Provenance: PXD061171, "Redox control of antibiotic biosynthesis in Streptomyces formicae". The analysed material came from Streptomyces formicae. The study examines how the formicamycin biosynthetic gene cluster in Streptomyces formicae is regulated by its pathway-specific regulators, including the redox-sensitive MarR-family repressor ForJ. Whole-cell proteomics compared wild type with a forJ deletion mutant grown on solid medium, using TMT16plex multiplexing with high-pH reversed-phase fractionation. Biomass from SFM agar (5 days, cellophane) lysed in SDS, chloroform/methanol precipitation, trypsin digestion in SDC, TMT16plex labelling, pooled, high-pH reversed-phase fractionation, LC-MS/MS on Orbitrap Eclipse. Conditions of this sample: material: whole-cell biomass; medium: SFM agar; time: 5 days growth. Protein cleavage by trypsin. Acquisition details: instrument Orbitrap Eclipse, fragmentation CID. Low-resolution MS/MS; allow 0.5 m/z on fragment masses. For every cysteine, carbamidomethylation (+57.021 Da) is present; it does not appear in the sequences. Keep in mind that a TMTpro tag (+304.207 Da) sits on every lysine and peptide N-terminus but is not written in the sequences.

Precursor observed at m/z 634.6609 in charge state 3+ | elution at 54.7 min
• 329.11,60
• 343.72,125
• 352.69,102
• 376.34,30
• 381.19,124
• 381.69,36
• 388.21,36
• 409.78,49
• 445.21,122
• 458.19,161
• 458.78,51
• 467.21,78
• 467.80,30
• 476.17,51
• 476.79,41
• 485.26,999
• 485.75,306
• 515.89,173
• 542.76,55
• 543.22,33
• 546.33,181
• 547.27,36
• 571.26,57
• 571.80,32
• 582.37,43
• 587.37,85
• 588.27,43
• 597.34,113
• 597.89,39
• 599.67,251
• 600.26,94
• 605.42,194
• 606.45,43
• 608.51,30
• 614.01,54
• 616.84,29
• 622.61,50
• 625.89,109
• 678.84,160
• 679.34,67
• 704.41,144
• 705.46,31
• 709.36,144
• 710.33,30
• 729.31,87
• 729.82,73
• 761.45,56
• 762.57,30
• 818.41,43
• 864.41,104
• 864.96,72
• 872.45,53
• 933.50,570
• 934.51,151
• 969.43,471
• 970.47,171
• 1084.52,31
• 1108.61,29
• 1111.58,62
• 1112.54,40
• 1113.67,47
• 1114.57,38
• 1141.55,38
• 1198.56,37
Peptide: AAGTVGGDPYYTGNVR, probability 99%
Elemental formula: C77[13C]7H129N21[15N]2O27
Intensity explained: 75%
Cleavages seen: 12 of 15
Protein: Streptogrisin-C (Serine protease C) (SGPC) (KY5_6144, A0A291QHT4)
Specificity: one end was not made by the enzyme
Identified fragments:
ion	m/z
b5++	352.69
b1	376.34
b6++	381.19
y3	388.21
y4	445.21
b8-H2O++	458.19
b8++	467.21
y8++	485.26
b9++	515.89
y9++	542.76
y5	546.33
y5 isotope	547.27
y10++	571.26
b4-H2O	587.37
b10++	597.34
y11++	599.67
b4	605.42
b4 isotope	606.45
b11++	678.84
b5	704.41
b5 isotope	705.46
y6	709.36
y6 isotope	710.33
b12++	729.31
b6	761.45
b6 isotope	762.57
b7	818.41
b15++	864.41
y7	872.45
b8	933.50
b8 isotope	934.51
y8	969.43
y8 isotope	970.47
y9	1084.52
y10	1141.55
y11	1198.56